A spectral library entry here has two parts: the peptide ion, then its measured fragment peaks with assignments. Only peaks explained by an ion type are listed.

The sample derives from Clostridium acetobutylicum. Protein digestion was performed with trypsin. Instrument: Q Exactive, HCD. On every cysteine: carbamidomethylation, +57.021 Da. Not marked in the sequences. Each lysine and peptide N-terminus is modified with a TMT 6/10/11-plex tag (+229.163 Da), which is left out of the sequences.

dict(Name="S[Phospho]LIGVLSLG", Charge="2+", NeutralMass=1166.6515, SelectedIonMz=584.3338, x=np.array([779.417, 680.350, 173.127, 961.521, 623.330, 201.121, 681.442, 189.121, 751.422, 183.111, 412.271, 582.374, 397.164, 892.503, 794.525, 881.553, 230.168, 595.334, 525.355, 276.151, 157.096, 510.248, 482.251, 488.299]), intensity=np.array([100.00, 75.59, 58.84, 51.27, 50.88, 38.38, 31.67, 27.32, 25.78, 19.70, 18.59, 18.14, 15.39, 14.87, 13.87, 12.79, 10.92, 9.25, 9.09, 6.63, 4.95, 3.59, 2.75, 2.36]), ann=["b5+", "b4+", "internal LS-CO", "b7-H2O+", "b3+", "internal LS", "b5-H3PO4+", "y2+", "a5+", "internal LS-H2O", "b2-H3PO4+", "b4-H3PO4+", "b1+", "b6+", "b6-H3PO4+", "b7-H3PO4+", "intact tag", "a3+", "b3-H3PO4+", "y3+", "internal GV", "b2+", "a2+", "y5+"])
Probability correct: 99%